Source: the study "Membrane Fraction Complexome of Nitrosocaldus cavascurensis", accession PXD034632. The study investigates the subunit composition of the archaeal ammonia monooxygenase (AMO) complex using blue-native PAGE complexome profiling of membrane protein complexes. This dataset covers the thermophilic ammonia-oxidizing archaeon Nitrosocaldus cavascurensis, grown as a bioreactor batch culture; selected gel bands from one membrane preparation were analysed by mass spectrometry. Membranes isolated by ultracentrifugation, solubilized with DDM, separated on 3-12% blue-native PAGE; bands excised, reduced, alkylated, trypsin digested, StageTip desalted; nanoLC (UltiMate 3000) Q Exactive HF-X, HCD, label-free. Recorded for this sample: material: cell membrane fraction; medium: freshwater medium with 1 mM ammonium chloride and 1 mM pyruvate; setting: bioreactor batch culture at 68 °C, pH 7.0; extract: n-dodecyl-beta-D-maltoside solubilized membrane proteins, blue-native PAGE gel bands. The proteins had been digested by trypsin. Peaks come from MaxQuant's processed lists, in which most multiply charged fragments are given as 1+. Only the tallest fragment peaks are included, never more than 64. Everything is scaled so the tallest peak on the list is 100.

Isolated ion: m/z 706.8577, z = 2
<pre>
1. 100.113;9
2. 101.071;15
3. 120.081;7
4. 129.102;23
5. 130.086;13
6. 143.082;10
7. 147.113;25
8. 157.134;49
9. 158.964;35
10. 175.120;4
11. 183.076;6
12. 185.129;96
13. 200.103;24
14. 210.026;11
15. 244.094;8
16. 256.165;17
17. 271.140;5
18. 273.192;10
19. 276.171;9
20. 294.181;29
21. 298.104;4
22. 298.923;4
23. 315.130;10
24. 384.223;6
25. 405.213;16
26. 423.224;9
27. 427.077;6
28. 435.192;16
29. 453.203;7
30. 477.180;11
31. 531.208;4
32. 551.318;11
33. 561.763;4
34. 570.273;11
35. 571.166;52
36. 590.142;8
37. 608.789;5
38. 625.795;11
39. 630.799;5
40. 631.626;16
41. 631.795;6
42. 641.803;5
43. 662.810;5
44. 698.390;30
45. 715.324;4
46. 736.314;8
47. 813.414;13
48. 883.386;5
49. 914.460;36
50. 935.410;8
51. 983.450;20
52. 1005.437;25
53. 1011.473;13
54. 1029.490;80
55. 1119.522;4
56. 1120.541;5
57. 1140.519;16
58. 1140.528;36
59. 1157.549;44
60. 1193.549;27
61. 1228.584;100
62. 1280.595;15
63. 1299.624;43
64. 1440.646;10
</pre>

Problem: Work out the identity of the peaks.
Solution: 147.11 [y1] | 294.18 [y2] | 423.22 [y3] | 551.32 [y4] | 698.39 [y5] | 813.41 [y6] | 914.46 [y7] | 1029.49 [y8] | 1157.55 [y9] | 1228.58 [y10] | 1299.62 [y11] | 185.13 [b2] | 256.17 [b3] | 384.22 [b4] | 715.32 [b7] | 1119.52 [b10] | 129.10 [y1-H2O] | 130.09 [y1-NH3] | 276.17 [y2-H2O] | 405.21 [y3-H2O] | 1011.47 [y8-H2O] | 1140.52 [y9-NH3] | 570.27 [y9-H2O^2] | 641.80 [y11-NH3^2] | 157.13 [a2] | 143.08 [int. AA] | 200.10 [int. AQ] | 244.09 [int. QD] | 271.14 [int. AAQ] | 315.13 [int. AQD] | 101.07 [immonium Q] | 120.08 [immonium F]

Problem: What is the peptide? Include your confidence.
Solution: LAAQDTDFKEFK
Conf.: secure, 99%

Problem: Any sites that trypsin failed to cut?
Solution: 1 missed: after K9.